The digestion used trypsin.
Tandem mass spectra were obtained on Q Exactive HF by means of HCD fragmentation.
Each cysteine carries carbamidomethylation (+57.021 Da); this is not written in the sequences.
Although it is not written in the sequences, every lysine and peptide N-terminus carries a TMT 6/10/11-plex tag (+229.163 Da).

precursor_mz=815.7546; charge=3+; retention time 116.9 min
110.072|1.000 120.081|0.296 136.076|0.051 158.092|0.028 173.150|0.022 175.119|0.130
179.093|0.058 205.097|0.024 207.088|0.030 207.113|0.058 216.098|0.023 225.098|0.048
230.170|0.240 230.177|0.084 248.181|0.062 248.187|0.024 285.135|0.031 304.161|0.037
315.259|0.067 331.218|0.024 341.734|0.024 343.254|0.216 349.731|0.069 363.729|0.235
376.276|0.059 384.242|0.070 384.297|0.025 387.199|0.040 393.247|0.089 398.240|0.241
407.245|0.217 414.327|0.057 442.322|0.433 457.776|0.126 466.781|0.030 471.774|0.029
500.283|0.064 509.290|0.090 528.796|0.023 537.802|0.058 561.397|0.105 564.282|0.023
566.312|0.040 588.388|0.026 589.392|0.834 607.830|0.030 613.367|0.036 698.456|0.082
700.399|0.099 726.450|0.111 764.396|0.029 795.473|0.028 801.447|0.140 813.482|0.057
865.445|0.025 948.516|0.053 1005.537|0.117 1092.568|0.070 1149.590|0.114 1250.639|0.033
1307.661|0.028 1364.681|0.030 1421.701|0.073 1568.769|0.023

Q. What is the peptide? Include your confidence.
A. LVFHSFGGGTGSGFTSLLM[Oxidation]ER (0.99)

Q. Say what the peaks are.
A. 110.07 imm. H | 120.08 imm. F | 158.09 y1-NH3 | 175.12 y1 | 205.10 internal-FG | 207.09 internal-HS-H2O | 216.10 internal-GGT | 225.10 internal-HS | 230.17 intact tag | 285.14 internal-FH | 304.16 y2 | 315.26 a1 | 343.25 b1 | 363.73 b4++ | 387.20 y3-CH4SO | 398.24 b5-H2O++ | 407.25 b5++ | 414.33 a2 | 442.32 b2 | 471.77 b6-H2O++ | 500.28 b7-H2O++ | 509.29 b7++ | 528.80 b8-H2O++ | 537.80 b8++ | 561.40 a3 | 564.28 y4 | 566.31 b9++ | 589.39 b3 | 607.83 b10-H2O++ | 613.37 y5-CH4SO | 698.46 a4 | 700.40 y6-CH4SO | 726.45 b4 | 764.40 y6 | 795.47 b5-H2O | 801.45 y7-CH4SO | 813.48 b5 | 865.45 y7 | 948.52 y8-CH4SO | 1005.54 y9-CH4SO | 1092.57 y10-CH4SO | 1149.59 y11-CH4SO | 1250.64 y12-CH4SO | 1307.66 y13-CH4SO | 1364.68 y14-CH4SO | 1421.70 y15-CH4SO | 1568.77 y16-CH4SO